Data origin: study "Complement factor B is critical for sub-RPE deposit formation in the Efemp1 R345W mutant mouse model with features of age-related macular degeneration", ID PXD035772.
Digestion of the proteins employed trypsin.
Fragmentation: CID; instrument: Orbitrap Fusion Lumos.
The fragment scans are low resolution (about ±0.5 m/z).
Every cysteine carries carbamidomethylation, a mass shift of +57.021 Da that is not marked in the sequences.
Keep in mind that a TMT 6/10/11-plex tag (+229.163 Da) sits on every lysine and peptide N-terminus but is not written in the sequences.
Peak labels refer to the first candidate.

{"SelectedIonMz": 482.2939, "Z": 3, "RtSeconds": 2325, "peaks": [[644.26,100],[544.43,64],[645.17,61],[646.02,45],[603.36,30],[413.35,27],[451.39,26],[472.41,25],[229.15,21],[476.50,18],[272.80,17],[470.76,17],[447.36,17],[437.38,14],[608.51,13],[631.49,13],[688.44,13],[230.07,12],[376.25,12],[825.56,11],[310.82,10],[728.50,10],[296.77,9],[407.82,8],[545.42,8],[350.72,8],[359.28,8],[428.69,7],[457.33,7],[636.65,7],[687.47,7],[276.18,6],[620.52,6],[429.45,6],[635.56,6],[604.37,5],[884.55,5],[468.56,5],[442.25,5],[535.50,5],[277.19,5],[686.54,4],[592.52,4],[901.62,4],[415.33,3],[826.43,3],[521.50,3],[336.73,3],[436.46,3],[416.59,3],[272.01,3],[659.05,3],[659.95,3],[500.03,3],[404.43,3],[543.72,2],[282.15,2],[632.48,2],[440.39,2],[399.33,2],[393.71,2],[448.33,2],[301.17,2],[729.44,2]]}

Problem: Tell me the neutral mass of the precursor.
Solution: 1443.860 Da, which is the difference m/z − 1.00728 multiplied by 3.

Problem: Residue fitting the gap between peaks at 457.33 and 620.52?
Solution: A gap of 163.19 fits tyrosine (Y), residue mass 163.06.

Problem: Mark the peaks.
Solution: y1 +K = 376.25, y2 +A = 447.36, y3 +P = 544.43, y3 2+ = 272.80, y4 +S = 631.49, y5 +P = 728.50, y6 +P = 825.56, y6 2+ = 413.35, b1 +A = 301.17, b2 +R = 457.33, b2 2+ = 229.15, b3 +Y = 620.52, b3 2+ = 310.82, b5 2+ +PP = 407.82, b6 +S = 901.62, b6 2+ = 451.39, b7 2+ +P = 500.03, b8 2+ +A = 535.50, b3-NH3 = 603.36, b6-NH3 = 884.55, a3 = 592.52, prec-H2O 3+ = 476.50, y2 isotope = 448.33, y3 isotope = 545.42, b3-NH3 isotope = 604.37, y4 isotope = 632.48, y5 isotope = 729.44, y6 isotope = 826.43

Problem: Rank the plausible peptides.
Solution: ARYPPSPAK, very high, 99%

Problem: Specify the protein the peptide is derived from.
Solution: Aldehyde dehydrogenase, dimeric NADP-preferring (Aldh3a1, P47739), residues 441 to 449.

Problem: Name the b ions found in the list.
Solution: b1, b2, b3, b5, b6, b7 and b8.

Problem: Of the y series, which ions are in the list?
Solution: y1, y2, y3, y4, y5 and y6.